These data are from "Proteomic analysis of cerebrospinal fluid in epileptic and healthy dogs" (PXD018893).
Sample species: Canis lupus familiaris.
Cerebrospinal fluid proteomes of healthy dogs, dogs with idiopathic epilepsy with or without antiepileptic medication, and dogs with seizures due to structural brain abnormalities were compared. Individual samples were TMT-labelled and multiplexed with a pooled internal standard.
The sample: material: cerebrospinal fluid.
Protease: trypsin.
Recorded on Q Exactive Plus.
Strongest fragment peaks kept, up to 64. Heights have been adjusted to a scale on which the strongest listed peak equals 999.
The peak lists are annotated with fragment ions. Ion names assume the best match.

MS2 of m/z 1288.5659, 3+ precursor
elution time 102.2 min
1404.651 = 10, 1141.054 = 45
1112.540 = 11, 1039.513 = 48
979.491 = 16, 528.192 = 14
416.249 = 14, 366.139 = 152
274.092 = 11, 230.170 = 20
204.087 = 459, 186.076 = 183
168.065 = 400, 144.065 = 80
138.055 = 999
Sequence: unassigned
Measured neutral mass: 3862.676 Da